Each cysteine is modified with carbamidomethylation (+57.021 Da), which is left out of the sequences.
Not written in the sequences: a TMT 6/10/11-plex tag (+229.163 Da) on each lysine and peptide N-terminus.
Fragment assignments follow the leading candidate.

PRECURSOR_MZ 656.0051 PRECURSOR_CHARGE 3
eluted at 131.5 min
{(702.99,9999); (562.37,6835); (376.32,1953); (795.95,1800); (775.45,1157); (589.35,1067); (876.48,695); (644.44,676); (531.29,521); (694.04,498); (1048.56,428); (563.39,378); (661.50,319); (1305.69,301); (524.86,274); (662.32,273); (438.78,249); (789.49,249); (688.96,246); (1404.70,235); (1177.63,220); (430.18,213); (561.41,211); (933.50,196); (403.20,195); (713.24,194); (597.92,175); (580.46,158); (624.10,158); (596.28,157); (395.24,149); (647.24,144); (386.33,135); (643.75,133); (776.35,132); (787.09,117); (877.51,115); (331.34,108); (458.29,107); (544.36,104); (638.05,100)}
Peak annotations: y1 at 376.32, y2 at 562.37, y3 at 661.50, y4 at 789.49, b3 at 531.29, b5 at 775.45, b6 at 876.48, b6++ at 438.78, b7 at 933.50, b8 at 1048.56, b8++ at 524.86, b9 at 1177.63, b9++ at 589.35, b10 at 1305.69, b11 at 1404.70, b11++ at 702.99, b12++ at 795.95, b11-H2O++ at 694.04, y2 isotope at 563.39, b5 isotope at 776.35, b6 isotope at 877.51
Proposed sequence: DADMLTGDEQVWK, very high, 99%
Molecular formula: C80[13C]8H138N18[15N]2O28S
Calculated monoisotopic mass: 1964.9919 Da
Taxon: Homo sapiens
Residues whose order the peaks leave open: D1-D3, M4-L5

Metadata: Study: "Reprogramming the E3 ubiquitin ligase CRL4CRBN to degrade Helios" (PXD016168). The sample derives from Homo sapiens. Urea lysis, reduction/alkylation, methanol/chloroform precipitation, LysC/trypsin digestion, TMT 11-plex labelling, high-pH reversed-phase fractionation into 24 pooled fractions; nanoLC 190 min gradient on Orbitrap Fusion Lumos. Experimental condition: run type: fraction series; strain: Jurkat; material: cells; health: T-cell acute lymphoblastic leukemia cell line; time: 4 hours; tmt channels: vehicle (DMSO) x3, ALV1 1 µM, ALV2 1 µM; fraction: 24. The sample was digested using trypsin. Tandem mass spectra were obtained on Orbitrap Fusion Lumos by means of CID fragmentation. Fragment m/z values are accurate only to about 0.5.